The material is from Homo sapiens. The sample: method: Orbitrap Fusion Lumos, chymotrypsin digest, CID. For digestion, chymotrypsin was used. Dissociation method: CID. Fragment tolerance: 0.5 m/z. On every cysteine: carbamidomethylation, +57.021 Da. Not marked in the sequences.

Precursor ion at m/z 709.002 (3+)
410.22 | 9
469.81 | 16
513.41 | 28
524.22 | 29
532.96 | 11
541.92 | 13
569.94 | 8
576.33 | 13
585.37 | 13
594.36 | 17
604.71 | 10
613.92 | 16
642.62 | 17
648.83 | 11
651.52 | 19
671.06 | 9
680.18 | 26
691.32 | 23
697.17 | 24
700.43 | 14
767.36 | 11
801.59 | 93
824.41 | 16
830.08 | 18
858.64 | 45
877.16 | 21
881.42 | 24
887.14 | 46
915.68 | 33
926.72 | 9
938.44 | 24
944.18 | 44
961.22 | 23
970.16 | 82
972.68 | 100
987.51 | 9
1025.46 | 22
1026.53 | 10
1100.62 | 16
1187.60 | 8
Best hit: SVSVSTSHTTISGGGSRGGGGGGY (confident, 99%)
Chemical formula: C85H137N29O35; Cleavages seen: 16 of 23; From protein: Keratin, type II cytoskeletal 1 (KRT1, P04264); Protein positions: 502-525; Neutral mass: 2123.984 Da; Order taken from the database: S1-V2, S5-T10, S16-R17
Fragment annotation:
410.22,y_5
524.22,y_7
767.36,y_9
824.41,y_10
881.42,y_11
938.44,y_12
469.81,y_12(2+)
1025.46,y_13
513.41,y_13(2+)
569.94,y_14(2+)
877.16,y_20(2+)
926.72,y_21(2+)
970.16,y_22(2+)
987.51,b_10
1100.62,b_11
1187.60,b_12
594.36,b_12(2+)
651.52,b_14(2+)
801.59,b_17(2+)
830.08,b_18(2+)
858.64,b_19(2+)
887.14,b_20(2+)
915.68,b_21(2+)
944.18,b_22(2+)
972.68,b_23(2+)
648.83,b_23(3+)
613.92,b_13-H2O(2+)
585.37,b_12-H2O(2+) or y_20(3+)
671.06,y_16(2+) or b_15-H2O(2+)
1026.53,y_13 M+1